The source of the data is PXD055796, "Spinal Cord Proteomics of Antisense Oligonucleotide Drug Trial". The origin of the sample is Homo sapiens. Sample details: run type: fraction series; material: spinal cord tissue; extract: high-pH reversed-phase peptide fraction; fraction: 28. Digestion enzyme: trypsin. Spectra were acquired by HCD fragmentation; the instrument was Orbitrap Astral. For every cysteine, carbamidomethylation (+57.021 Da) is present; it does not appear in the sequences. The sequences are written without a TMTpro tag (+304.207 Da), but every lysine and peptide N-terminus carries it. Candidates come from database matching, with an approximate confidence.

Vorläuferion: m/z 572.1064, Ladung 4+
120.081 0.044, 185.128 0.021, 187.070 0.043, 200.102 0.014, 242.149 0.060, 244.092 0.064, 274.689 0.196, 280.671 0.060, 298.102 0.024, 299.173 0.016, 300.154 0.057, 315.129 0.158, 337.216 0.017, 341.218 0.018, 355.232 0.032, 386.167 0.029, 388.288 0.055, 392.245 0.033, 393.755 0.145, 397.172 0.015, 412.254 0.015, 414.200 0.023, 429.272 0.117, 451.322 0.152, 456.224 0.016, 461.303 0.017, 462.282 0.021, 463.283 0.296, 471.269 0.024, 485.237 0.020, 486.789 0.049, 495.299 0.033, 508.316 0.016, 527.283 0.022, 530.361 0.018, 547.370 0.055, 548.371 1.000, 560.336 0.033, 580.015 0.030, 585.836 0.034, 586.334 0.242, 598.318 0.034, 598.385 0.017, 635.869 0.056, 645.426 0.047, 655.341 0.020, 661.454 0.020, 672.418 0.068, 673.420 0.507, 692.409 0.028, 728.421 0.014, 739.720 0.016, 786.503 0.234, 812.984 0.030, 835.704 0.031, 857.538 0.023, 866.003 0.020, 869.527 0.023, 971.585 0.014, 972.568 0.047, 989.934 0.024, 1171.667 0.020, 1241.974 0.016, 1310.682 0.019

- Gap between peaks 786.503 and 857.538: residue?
  gap=71.035; residue=alanine (A); residue mass=71.037

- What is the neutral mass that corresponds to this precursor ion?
  Applying (m/z − 1.00728) × 4 yields 2284.396 Da.

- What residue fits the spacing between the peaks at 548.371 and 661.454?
  A residue mass of 113.084, that of leucine or isoleucine (L/I), matches the observed gap of 113.083.

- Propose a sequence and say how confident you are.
  SAPLIADQAVLQLLPK (prob. 0.99)

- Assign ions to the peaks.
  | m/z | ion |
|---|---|
| 185.13 | int(IA) |
| 187.07 | int(AD) |
| 200.10 | int(QA) |
| 242.15 | int(LQ) |
| 244.09 | int(DQ) |
| 274.69 | y2²⁺ |
| 299.17 | int(QAV) |
| 300.15 | int(IAD) |
| 315.13 | int(ADQ) |
| 341.22 | int(VLQ) |
| 355.23 | int(LQL) |
| 386.17 | int(ADQA) |
| 392.25 | b1 |
| 412.25 | int(QAVL) |
| 414.20 | int(DQAV) |
| 451.32 | y1 |
| 463.28 | b2 |
| 530.36 | y2-H2O |
| 548.37 | y2 |
| 560.34 | b3 |
| 645.43 | a4 |
| 661.45 | y3 |
| 673.42 | b4 |
| 786.50 | b5 |
| 857.54 | b6 |
| 972.57 | b7 |
| 1171.67 | b9 |

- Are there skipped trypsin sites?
  No.

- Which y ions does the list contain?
  y1, y2 and y3.